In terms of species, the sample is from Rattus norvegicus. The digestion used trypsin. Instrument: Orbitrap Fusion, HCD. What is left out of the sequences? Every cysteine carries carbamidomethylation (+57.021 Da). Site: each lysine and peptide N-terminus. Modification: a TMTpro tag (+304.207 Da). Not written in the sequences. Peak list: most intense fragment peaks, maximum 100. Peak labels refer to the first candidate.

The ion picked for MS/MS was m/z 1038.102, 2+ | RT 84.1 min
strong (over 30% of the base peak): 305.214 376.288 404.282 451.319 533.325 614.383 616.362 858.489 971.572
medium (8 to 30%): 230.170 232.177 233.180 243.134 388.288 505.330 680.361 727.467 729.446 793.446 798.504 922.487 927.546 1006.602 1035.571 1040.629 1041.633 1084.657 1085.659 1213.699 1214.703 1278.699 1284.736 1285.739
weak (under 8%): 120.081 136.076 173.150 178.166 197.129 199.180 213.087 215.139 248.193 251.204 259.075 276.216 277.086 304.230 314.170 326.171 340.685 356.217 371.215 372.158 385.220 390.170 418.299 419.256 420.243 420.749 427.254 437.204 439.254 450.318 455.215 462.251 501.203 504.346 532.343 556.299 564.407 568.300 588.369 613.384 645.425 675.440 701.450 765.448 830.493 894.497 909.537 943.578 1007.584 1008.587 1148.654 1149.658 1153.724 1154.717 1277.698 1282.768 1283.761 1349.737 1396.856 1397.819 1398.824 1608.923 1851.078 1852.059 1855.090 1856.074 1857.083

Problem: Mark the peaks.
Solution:
451.319	y1 +K
614.383	y2 +Y
727.467	y3 +I
798.504	y4 +A
927.546	y5 +E
1040.629	y6 +I
1153.724	y7 +I
1282.768	y8 +E
404.282	b1 +V
533.325	b2 +E
680.361	b3 +M(ox)
793.446	b4 +L
922.487	b5 +E
1035.571	b6 +I
1148.654	b7 +I
1277.698	b8 +E
909.537	y5-H2O
616.362	b3-CH4SO
729.446	b4-CH4SO
858.489	b5-CH4SO
971.572	b6-CH4SO
1084.657	b7-CH4SO
1213.699	b8-CH4SO
1284.736	b9-CH4SO
1397.819	b10-CH4SO
376.288	a1
505.330	a2
765.448	a4
894.497	a5
215.139	int(LE-CO)
243.134	int(LE)
259.075	int(EM(ox)-H2O)
277.086	int(EM(ox))
314.170	int(IEA)
356.217	int(LEI)
372.158	int(EM(ox)L-H2O)
390.170	int(EM(ox)L)
427.254	int(IIEA)
136.076	imm Y
305.214	tag ion
1041.633	y6 M+1
1085.659	b7-CH4SO M+1
1283.761	y8 M+1

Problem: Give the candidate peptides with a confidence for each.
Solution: VEM(ox)LEIIEAIYK (99%)

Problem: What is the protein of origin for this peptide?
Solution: Visinin-like protein 1 (Vsnl1, P62762), residues 119 to 130.

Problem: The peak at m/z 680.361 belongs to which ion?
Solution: The peak at m/z 680.361 is b3: the first 3 residues (VEM), charge 1+.